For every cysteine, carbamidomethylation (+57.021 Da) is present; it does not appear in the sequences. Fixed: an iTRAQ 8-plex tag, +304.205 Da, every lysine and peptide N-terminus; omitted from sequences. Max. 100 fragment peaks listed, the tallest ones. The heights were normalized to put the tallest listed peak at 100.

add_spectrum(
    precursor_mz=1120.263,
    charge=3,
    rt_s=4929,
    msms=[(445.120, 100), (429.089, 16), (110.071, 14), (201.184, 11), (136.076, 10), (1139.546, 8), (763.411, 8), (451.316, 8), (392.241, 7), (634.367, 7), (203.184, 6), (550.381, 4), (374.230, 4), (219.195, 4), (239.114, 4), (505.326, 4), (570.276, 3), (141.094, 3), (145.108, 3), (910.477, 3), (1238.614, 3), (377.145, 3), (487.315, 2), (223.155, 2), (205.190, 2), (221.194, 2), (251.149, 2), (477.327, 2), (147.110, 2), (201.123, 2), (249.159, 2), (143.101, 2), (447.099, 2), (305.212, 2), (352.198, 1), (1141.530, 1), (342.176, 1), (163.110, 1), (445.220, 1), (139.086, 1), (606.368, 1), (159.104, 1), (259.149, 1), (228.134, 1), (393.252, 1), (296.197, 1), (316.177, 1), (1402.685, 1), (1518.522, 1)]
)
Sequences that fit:
* SLEEFNDVYLVTHLM[Oxidation]GADLNNIVK 90%
Elemental formula: C136[13C]14H240N36[15N]2O46S
Share of listed intensity explained: 32%
Bonds covered: 9 of 23
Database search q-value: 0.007
Source protein: Mitogen-activated protein kinase 14 (Mapk14, P70618)
Location: 95-118
Observed mass: 3357.767 Da
Peaks accounted for:
* 110.071 = immonium H
* 136.076 = immonium Y
* 305.212 = tag ion
* 342.176 = LNN internal
* 352.198 = THL internal
* 377.145 = FND internal
* 392.241 = b1
* 393.252 = b1 13C
* 451.316 = y1
* 477.327 = a2
* 487.315 = b2-H2O
* 505.326 = b2
* 550.381 = y2
* 606.368 = a3
* 634.367 = b3
* 763.411 = b4
* 910.477 = b5
* 1139.546 = b7
* 1238.614 = b8

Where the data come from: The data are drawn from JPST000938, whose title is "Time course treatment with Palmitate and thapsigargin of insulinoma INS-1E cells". Sample origin: Rattus rattus. Conditions of this sample: material: INS-1E insulinoma cells; strain: INS-1E. Cleavage enzyme: trypsin. MS2 spectra: HCD, acquired on LTQ Orbitrap Velos.